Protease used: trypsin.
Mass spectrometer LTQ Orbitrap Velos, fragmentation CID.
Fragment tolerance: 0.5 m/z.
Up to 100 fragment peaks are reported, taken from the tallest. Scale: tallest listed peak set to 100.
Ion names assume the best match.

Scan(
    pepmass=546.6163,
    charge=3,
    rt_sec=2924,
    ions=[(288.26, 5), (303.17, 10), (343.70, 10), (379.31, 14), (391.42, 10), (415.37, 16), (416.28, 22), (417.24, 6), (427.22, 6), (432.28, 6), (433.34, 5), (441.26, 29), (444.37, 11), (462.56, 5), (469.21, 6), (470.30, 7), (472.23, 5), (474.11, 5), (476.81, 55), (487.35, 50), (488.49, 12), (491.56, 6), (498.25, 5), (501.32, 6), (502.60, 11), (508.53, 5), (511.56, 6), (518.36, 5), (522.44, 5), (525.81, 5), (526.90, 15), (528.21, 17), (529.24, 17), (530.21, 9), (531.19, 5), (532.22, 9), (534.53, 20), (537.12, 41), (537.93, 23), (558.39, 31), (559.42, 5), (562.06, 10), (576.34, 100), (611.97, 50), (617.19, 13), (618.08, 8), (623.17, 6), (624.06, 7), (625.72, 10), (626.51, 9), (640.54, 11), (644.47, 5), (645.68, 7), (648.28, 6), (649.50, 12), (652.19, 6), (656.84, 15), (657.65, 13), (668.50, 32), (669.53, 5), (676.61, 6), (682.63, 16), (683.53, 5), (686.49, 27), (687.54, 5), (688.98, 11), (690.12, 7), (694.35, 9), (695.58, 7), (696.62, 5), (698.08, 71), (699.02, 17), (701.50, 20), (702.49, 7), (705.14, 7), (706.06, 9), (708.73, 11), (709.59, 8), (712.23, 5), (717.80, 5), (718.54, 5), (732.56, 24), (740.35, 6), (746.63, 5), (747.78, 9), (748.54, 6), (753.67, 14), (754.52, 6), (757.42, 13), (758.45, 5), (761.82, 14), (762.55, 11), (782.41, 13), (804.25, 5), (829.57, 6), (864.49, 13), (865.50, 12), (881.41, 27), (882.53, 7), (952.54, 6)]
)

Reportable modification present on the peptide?
No, nothing to report.

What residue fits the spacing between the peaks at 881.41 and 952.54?
With a residue mass of 71.04, alanine (A) matches the gap of 71.13.

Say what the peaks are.
y2 +QR: 303.17
y3 +L: 416.28
y4 +A: 487.35
y5 +A: 558.39
y6 +Q: 686.49
y6^2: 343.70
y7 +A: 757.42
y7^2: 379.31
b6: 782.41
b7 +V: 881.41
b7^2: 441.26
b8 +A: 952.54
b8^2: 476.81
b10^2 +QA: 576.34
b11^2 +A: 611.97
b12^2 +L: 668.50
b13^2 +Q: 732.56
y4-NH3: 470.30
b5-NH3: 694.35
y4 M+1: 488.49
y5 M+1: 559.42
y6 M+1: 687.54
y7 M+1: 758.45
b7 M+1: 882.53

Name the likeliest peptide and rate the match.
DRYEFAVAQAALQR (firm, 99%)

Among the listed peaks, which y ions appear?
y2, y3, y4, y5, y6 and y7.

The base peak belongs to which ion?
m/z: 576.34 | Ion: b10^2 | Description: the first 10 residues (DRYEFAVAQA), charge 2+

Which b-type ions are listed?
b6, b7, b8, b10, b11, b12 and b13.

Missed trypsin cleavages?
The chain stayed uncut after R2, which makes 1.